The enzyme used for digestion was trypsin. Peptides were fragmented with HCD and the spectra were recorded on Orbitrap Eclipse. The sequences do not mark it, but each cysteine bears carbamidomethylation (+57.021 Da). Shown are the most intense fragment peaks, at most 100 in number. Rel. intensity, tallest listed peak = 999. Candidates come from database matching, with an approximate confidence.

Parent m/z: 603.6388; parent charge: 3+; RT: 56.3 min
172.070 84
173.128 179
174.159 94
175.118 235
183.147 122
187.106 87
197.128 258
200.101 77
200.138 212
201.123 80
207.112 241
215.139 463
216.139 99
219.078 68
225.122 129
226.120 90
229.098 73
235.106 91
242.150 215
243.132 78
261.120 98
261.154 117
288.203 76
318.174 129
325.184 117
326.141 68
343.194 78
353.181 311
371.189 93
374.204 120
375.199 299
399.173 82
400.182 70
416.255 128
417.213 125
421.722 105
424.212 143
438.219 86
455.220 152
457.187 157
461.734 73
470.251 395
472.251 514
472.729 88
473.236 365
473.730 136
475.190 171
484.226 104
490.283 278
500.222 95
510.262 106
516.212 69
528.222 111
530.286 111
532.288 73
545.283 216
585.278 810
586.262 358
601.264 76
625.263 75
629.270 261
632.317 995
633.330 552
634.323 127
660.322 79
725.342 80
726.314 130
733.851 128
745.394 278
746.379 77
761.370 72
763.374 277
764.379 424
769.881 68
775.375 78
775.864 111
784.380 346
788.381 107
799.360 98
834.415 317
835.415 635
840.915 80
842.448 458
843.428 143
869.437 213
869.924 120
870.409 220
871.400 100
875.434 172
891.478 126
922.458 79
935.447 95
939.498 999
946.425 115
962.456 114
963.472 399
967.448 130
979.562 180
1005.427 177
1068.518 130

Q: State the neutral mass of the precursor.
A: 1807.895 Da, i.e. (m/z − 1.00728) × 3.

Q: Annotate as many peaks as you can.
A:
* 175.118 = y1
* 417.213 = y3
* 545.283 = y4
* 632.317 = y5
* 745.394 = y6
* 842.448 = y7
* 421.722 = y7^2
* 939.498 = y8
* 470.251 = y8^2
* 660.322 = y11^2
* 733.851 = y12^2
* 784.380 = y13^2
* 840.915 = y14^2
* 869.437 = y15^2
* 242.150 = b3
* 343.194 = b4
* 371.189 = b7^2
* 870.409 = b8
* 967.448 = b9
* 484.226 = b9^2
* 922.458 = y8-17
* 461.734 = y8-17^2
* 725.342 = y12-17^2
* 775.375 = y13-18^2
* 775.864 = y13-17^2
* 325.184 = b4-18
* 472.251 = b5-18
* 399.173 = int(FNH)
* 500.222 = int(TFNH)

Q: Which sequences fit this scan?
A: AGLTFNHEPPLSQNQR
Chance of being right: 0.99

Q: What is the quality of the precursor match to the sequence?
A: Theoretical m/z 603.6395; mass error -1.1 ppm.

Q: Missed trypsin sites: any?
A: None present.

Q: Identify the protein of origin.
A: Protein MON2 homolog (Mon2, A0A8C2M3H0), residues 843 to 858; the same sequence is also encoded elsewhere (other genes: 1).

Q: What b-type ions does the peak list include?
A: b3, b4, b7, b8 and b9.